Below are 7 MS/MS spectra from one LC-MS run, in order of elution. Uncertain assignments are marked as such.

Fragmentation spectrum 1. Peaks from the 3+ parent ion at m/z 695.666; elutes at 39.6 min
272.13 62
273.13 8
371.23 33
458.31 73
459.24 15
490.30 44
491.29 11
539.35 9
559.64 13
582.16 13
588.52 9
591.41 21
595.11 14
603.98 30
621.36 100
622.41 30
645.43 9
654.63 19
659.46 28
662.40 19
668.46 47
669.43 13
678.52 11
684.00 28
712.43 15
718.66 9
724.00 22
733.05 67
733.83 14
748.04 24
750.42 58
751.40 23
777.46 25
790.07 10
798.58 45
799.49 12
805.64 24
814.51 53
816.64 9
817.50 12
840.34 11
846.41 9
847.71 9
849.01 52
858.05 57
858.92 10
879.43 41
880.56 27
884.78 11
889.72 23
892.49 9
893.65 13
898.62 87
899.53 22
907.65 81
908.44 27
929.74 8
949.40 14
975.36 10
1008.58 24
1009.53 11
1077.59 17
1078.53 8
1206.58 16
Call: KVYVTADN[+0.9840]GQEEEYSVPR
Match confidence: probable, 95%
Matched intensity: 78%
Observed mass: 2083.976 Da
Peaks accounted for: y2+ 272.13, y3+ 371.23, y4+ 458.31, y4+ isotope 459.24, b4+ 490.30, b4+ isotope 491.29, b10++ 539.35, b5+ 591.41, b11++ 603.98, y5+ 621.36, y5+ isotope 622.41, b6-NH3+ 645.43, b12-H2O++ 659.46, b6+ 662.40, b12++ 668.46, y12++ 712.43, b13-H2O++ 724.00, b13++ 733.05, y13++ 748.04, y6+ 750.42, y6+ isotope 751.40, b7+ 777.46, y14++ 798.58, b14++ 814.51, b15-H2O++ 849.01, b15++ 858.05, y7+ 879.43, y7+ isotope 880.56, b8+ 892.49, b16-H2O++ 898.62, b16++ 907.65, y16++ 929.74, b9+ 949.40, y8+ 1008.58, y8+ isotope 1009.53, b10+ 1077.59, b10+ isotope 1078.53, b11+ 1206.58

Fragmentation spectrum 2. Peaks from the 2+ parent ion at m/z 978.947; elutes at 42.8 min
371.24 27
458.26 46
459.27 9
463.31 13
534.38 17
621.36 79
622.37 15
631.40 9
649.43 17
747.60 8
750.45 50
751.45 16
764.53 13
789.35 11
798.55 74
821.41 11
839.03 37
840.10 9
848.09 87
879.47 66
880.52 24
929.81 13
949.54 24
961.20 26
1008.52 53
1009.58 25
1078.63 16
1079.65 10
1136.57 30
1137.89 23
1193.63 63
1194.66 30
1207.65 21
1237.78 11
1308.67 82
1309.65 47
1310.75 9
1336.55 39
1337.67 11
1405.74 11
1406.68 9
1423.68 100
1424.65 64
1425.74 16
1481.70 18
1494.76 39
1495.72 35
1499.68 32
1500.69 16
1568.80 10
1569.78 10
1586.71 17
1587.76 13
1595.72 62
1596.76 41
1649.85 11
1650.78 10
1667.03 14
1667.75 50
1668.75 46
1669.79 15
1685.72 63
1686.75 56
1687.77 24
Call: VYVTADN[+0.9840]GQEEEYSVPR
Match confidence: secure, 99%
Matched intensity: 88%
Observed mass: 1955.879 Da
Peaks accounted for: y3+ 371.24, y4+ 458.26, y4+ isotope 459.27, b4+ 463.31, b5+ 534.38, y5+ 621.36, y5+ isotope 622.37, b6-H2O+ 631.40, b6+ 649.43, y6+ 750.45, y6+ isotope 751.45, b7+ 764.53, y14-H2O++ 789.35, y14++ 798.55, b8+ 821.41, y15++ 848.09, y7+ 879.47, y7+ isotope 880.52, y16++ 929.81, b9+ 949.54, y8+ 1008.52, y8+ isotope 1009.58, b10+ 1078.63, b10+ isotope 1079.65, y9+ 1136.57, y10+ 1193.63, y10+ isotope 1194.66, b11+ 1207.65, y11+ 1308.67, y11+ isotope 1309.65, b12+ 1336.55, b12+ isotope 1337.67, y12-H2O+ 1405.74, y12-H2O+ isotope 1406.68, y12+ 1423.68, y12+ isotope 1424.65, b13-H2O+ 1481.70, y13+ 1494.76, y13+ isotope 1495.72, b13+ 1499.68, b13+ isotope 1500.69, b14+ 1586.71, b14+ isotope 1587.76, y14+ 1595.72, y14+ isotope 1596.76, b15-H2O+ 1667.75, b15-H2O+ isotope 1668.75, b15+ 1685.72, b15+ isotope 1686.75

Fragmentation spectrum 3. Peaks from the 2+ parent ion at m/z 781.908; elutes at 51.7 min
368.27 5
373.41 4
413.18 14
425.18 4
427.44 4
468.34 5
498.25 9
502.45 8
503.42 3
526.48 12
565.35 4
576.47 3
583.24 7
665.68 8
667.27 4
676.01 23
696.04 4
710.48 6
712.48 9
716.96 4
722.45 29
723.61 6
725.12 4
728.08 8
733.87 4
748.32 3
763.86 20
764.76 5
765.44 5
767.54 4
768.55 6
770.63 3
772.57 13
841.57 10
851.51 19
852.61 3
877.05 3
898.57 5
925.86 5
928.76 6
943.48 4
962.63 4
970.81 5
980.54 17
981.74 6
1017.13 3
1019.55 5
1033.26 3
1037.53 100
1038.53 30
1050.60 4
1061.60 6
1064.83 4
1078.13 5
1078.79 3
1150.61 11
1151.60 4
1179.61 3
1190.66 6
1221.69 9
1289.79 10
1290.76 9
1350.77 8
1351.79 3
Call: LIN[+0.9840]AIGEEGYEVVR
Match confidence: probable, 95%
Matched intensity: 61%
Protein match: Arginine decarboxylase (HDF16_002720, A0A7W7ZDP8)
Observed mass: 1561.801 Da
Peaks accounted for: y3+ 373.41, b4+ 413.18, y4+ 502.45, y4+ isotope 503.42, b5+ 526.48, b6-H2O+ 565.35, b7+ 712.48, y6+ 722.45, y6+ isotope 723.61, b8+ 841.57, y7+ 851.51, y7+ isotope 852.61, b9+ 898.57, y8-H2O+ 962.63, y8+ 980.54, y8+ isotope 981.74, y9-H2O+ 1019.55, y9+ 1037.53, y9+ isotope 1038.53, b10+ 1061.60, y10+ 1150.61, y10+ isotope 1151.60, b11+ 1190.66, y11+ 1221.69, b12+ 1289.79, b12+ isotope 1290.76

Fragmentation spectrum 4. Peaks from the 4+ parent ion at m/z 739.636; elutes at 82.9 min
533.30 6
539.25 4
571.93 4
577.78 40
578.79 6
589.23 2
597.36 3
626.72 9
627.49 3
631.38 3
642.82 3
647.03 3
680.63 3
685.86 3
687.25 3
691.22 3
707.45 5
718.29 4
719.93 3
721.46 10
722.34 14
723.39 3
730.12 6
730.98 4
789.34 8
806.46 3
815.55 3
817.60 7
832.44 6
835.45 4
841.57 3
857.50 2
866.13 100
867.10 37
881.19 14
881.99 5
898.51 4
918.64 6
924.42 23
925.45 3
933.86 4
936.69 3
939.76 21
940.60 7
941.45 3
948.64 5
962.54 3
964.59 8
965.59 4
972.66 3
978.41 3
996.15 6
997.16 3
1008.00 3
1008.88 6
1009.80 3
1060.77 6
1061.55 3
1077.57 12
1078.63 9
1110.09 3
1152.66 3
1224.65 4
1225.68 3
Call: IAEFGAFVEIFPGTDGLLHVSEIAEHR isolated at M+1
Match confidence: secure, 99%
Matched intensity: 51%
Observed mass: 2954.515 Da (M+1 peak)
Peaks accounted for: y16+++ 577.78, b6+ 589.23, y17+++ 626.72, y14++ or b15-H2O++ 789.34, b8+ 835.45, y7+ 841.57, y16++ 866.13, y24+++ 881.19, y25+++ 924.42, y17++ or b18++ 939.76, b9+ 964.59, b9+ isotope 965.59, y9+ or b10+ 1077.57, b11+ 1224.65, b11+ isotope 1225.68

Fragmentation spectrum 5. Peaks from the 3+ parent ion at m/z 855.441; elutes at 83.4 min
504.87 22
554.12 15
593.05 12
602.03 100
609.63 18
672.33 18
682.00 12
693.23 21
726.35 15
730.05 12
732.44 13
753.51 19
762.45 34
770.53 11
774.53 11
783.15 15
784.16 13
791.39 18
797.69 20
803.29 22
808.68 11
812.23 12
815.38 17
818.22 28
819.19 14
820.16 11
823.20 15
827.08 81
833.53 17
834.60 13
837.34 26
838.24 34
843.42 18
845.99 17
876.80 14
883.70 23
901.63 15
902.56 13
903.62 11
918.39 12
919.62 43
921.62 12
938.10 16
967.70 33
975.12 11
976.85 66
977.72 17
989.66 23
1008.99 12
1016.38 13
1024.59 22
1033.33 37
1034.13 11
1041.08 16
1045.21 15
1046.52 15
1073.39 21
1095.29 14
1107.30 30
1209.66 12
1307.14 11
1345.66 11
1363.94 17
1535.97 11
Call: FGFFLDALEYGTPPHGGIALGIDR isolated at M+1
Match confidence: outside chance, 20%
Not ruled out: FGFFLDALEYGTPPHGGIALGLDR isolated at M+1 (outside chance, 20%); something else (uncertain, 60%)
Observed mass: 2563.301 Da (M+1 peak)
Peaks accounted for for the first candidate: y10++ 504.87, y12++ 602.03, b13++ 730.05, y15++ 762.45, y16++ 827.08, b15-H2O++ 838.24, y17++ 883.70, y19-H2O++ 967.70, y19++ 976.85, y20++ 1033.33

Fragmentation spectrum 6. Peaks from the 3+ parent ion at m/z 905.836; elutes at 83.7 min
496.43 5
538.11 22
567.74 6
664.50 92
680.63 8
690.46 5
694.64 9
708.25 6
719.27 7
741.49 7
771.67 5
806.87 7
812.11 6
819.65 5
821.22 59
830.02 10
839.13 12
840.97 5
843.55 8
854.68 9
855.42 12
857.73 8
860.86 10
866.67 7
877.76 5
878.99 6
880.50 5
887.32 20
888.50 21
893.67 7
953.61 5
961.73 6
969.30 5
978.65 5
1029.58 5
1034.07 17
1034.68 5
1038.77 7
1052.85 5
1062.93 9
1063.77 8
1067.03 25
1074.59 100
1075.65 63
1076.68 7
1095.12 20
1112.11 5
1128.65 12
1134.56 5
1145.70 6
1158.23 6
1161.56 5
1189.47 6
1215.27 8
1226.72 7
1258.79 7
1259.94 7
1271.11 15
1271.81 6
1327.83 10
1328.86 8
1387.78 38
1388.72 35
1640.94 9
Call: IYEAIVKGEAAIEPGVPESFN[+0.9840]VLIR
Match confidence: uncertain, 40%
Not ruled out: IYEAIVKGEAAIEPGVPESFNVLIR isolated at M+1 (outside chance, 20%); something else (uncertain, 40%)
Observed mass: 2714.486 Da
Peaks accounted for for the first candidate: b10++ 538.11, b13++ 694.64, b15++ 771.67, b16-H2O++ 812.11, b16++ 821.22, b17-H2O++ or b17-NH3++ 860.86, y8+ 978.65, b10+ 1074.59, y9+ 1075.65, y9+ isotope 1076.68, b11-NH3+ 1128.65, b11+ 1145.70, b22++ 1158.23, b12+ 1258.79, b12+ isotope 1259.94, b24++ 1271.11, b13+ 1387.78, b13+ isotope 1388.72, b16+ 1640.94

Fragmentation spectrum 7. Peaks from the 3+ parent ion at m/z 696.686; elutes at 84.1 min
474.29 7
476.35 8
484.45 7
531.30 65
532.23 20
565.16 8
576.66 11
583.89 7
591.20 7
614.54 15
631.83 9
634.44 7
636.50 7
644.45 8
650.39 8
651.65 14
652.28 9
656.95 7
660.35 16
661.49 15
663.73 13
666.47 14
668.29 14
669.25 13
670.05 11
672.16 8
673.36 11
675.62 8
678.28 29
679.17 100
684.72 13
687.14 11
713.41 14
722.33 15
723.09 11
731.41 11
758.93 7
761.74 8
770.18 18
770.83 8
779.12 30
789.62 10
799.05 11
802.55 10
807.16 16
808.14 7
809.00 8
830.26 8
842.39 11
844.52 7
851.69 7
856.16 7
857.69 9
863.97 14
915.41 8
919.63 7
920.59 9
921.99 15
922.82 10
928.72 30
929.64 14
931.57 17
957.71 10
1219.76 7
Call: NYIDHVEITAAESIGIEGR isolated at M+1
Match confidence: secure, 98%
Matched intensity: 43%
Observed mass: 2087.036 Da (M+1 peak)
Peaks accounted for: y4+ 474.29, y5+ 531.30, y5+ isotope 532.23, b11++ 614.54, y6+ 644.45, y13++ 673.36, b12++ 679.17, y7-H2O+ or b13-H2O++ 713.41, b13++ 722.33, y7+ 731.41, b14++ 779.12, y8-H2O+ 842.39, b16++ 863.97, b17-H2O++ 919.63, b17++ 928.72, y9+ 931.57

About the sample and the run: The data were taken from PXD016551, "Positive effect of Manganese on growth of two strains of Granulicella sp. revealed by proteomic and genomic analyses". Sample source (organism): Granulicella sp. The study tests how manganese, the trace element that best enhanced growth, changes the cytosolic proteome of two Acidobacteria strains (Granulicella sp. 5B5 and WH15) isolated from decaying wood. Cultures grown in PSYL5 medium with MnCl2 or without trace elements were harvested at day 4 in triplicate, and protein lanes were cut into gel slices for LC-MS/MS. Sample conditions: strain: 5B5; genome: CP046444; material: cells (cytosolic protein extract); time: day 4 of growth; medium: PSYL5 medium. Peptides were generated by digestion with trypsin. Instrument and fragmentation method: LTQ Orbitrap Velos, CID. The fragment scans are low resolution (about ±0.5 m/z).